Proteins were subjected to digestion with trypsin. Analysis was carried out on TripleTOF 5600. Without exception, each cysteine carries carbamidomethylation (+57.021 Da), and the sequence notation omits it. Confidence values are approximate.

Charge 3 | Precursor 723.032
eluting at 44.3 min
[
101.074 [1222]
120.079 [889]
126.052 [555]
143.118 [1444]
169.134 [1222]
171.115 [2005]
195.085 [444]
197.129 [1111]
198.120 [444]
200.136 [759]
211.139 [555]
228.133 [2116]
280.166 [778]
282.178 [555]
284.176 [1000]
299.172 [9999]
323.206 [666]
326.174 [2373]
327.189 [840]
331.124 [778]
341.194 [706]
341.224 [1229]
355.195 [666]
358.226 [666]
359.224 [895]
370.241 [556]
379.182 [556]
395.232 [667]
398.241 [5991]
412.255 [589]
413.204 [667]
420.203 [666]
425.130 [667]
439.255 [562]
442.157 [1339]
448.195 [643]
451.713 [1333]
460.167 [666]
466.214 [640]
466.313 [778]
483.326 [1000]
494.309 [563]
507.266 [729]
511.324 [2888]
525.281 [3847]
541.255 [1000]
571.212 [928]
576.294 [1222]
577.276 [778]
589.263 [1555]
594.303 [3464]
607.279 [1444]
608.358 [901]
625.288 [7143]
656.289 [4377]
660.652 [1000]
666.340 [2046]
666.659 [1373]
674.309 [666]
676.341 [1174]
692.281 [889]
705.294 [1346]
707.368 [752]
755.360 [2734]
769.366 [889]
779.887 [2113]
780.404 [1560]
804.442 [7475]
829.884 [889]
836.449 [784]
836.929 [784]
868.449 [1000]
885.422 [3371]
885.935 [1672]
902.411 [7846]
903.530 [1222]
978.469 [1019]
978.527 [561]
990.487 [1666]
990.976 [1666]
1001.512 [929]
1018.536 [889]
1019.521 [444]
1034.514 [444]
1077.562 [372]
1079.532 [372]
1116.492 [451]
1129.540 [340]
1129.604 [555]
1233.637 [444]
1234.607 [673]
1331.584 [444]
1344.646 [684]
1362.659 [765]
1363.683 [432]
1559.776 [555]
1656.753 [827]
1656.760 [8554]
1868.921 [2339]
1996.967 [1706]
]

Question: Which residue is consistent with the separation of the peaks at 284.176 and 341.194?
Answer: The gap is 57.018, which matches glycine (G), residue mass 57.021.

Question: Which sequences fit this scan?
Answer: AVQVLPVESQDVPLS[Phospho]PSGHK (prob. 98%)

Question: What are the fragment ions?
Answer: 284.176 [y(2)], 341.194 [y(3)], 525.281 [y(5)], 692.281 [y(6)], 902.411 [y(8)], 451.713 [y(8)(2+)], 1116.492 [y(10)], 1331.584 [y(12)], 1656.760 [y(15)], 885.422 [y(16)(2+)], 1868.921 [y(17)], 1996.967 [y(18)], 171.115 [b(2)], 299.172 [b(3)], 398.241 [b(4)], 511.324 [b(5)], 507.266 [y(5)-18], 594.303 [y(6)-98], 804.442 [y(8)-98], 1018.536 [y(10)-98], 1233.637 [y(12)-98], 1362.659 [y(13)-98], 779.887 [y(15)-98(2+)], 836.449 [y(16)-98(2+)], 990.487 [y(18)-17(2+)], 143.118 [a(2)], 483.326 [a(5)], 169.134 [internal PV-28], 197.129 [internal PV], 228.133 [internal VQ], 326.174 [internal PVE], 331.124 [internal SQD], 413.204 [internal PVES], 439.255 [internal LPVE], 460.167 [internal ESQD], 656.289 [internal PVESQD]

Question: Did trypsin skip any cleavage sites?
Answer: No, none.